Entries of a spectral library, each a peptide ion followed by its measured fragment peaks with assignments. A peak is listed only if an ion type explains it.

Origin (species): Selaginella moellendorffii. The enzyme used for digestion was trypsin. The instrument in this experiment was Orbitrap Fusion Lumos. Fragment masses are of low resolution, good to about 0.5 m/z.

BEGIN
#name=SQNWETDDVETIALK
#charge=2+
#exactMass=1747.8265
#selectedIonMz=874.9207
# Ion m/z	Height	annotation
331.3	0.157	y3
627.7	0.159	b5-H2O
628.4	0.227	b5-NH3
674.6	0.188	y6
729.6	0.340	b6-NH3
758.7	0.169	y13-H2O^2
767.8	0.351	y13^2
888.6	0.191	y8
1003.7	0.462	y9
1075.7	0.156	b9
1104.8	1.000	y10
1105.9	0.343	y10 isotope
1204.8	0.296	b10
1233.9	0.919	y11
1234.9	0.350	y11 isotope
1400.8	0.192	b12-H2O
1401.9	0.189	b12-H2O isotope
1418.9	0.199	b12
1420.0	0.455	y12
1420.9	0.166	y12 isotope
1534.1	0.330	y13
1535.1	0.227	y13 isotope
END
Estimated confidence: 99%

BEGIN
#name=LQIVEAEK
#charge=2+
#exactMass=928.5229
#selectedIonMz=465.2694
# Ion m/z	Height	annotation
225.2	0.068	b2-NH3
242.1	0.207	b2
355.4	0.071	b3
456.7	0.505	p-H2O^2
476.4	0.072	y4
575.5	0.257	y5
576.5	0.100	y5 isotope
688.5	1.000	y6
689.5	0.329	y6 isotope
799.5	0.037	y7-NH3
816.6	0.040	y7
END
Estimated confidence: 99%